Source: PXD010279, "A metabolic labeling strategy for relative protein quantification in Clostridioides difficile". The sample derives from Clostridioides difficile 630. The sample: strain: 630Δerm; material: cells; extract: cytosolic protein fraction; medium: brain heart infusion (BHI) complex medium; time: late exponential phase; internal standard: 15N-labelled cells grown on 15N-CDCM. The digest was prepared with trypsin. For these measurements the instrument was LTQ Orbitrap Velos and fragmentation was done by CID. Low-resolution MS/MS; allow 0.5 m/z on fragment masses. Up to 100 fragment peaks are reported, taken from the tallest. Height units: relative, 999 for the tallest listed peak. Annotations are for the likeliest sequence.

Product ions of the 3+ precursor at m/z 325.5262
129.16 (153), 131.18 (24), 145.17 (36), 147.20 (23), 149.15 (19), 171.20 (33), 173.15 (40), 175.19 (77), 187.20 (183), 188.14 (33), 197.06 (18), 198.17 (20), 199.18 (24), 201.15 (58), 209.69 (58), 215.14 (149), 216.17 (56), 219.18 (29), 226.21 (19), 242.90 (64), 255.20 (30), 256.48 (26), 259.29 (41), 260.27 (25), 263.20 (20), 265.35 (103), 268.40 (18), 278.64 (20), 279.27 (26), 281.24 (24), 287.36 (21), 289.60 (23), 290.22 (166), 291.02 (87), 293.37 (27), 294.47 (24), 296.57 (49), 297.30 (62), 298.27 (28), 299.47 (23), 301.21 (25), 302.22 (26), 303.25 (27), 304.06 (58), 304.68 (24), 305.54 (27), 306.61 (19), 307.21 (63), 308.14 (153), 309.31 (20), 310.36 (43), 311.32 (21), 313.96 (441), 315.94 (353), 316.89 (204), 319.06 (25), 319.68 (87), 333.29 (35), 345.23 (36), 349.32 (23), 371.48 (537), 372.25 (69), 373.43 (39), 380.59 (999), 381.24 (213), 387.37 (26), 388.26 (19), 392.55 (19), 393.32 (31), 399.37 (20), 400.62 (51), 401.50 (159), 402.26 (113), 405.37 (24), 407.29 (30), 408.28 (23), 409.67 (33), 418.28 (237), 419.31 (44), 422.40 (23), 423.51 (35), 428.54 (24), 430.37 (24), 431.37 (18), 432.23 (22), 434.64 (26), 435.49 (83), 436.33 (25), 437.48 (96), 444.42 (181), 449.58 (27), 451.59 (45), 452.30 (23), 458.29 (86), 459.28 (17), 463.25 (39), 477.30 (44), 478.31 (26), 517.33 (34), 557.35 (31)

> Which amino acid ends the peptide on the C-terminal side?
Arginine (R).

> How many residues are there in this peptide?
The peptide is 8 residues long.

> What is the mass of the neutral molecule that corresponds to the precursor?
973.557 Da = 3 × (m/z − 1.00728).

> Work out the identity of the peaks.
175.19: y1 +R
290.22: y2 +D
418.28: y3 +K
517.33: y4 +V
315.94: y5++ +L
380.59: y6++ +E
444.42: y7++ +K
345.23: b3 +SKE
458.29: b4 +L
557.35: b5 +V
371.48: y6-H2O++
435.49: y7-H2O++
319.68: precursor-H2O+++
419.31: y3 13C
459.28: b4 13C

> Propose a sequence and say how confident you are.
SKELVKDR
Probability correct: 99%

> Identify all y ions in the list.
y1, y2, y3, y4, y5, y6 and y7.